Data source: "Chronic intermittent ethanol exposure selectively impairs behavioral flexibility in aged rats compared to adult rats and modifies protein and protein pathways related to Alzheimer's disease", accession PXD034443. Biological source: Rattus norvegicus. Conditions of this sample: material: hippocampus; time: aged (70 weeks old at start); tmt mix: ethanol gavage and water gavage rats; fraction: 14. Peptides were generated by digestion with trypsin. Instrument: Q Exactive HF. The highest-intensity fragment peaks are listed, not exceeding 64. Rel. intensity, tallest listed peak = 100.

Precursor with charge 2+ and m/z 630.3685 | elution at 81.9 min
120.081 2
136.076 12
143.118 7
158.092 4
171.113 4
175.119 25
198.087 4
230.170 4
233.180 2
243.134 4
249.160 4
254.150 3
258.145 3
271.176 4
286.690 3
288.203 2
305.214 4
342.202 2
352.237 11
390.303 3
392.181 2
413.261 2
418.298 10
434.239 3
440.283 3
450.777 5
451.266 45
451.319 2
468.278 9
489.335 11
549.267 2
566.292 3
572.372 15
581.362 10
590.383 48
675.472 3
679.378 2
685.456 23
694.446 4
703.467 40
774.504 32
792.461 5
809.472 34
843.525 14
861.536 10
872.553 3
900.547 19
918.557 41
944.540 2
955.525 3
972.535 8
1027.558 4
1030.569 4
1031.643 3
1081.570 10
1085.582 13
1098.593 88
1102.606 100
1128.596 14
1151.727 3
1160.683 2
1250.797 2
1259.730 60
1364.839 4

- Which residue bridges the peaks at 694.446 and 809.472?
  The spacing of 115.026 matches aspartate (D), whose residue mass is 115.027.

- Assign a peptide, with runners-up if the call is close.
    (tmtpro)-YILDYLR - 0.99

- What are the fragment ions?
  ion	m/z
imm. Y	136.076
y1-NH3	158.092
y1	175.119
y2-NH3	271.176
y2	288.203
cleaved tag	305.214
int. ILD	342.202
int. LDY	392.181
y3-NH3	434.239
a1	440.283
y3	451.266
b1	468.278
y4-NH3	549.267
y4	566.292
b2	581.362
y5	679.378
b3	694.446
y6	792.461
b4	809.472
a5	944.540
b5	972.535
p	1259.730

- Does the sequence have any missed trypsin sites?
  No site was missed.

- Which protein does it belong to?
  Potassium channel tetramerization domain containing 16 (Kctd16, A0ABK0M5I7), residues 84 to 90 (not unique: other genes encoding it, 1).

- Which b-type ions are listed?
  b1, b2, b3, b4 and b5.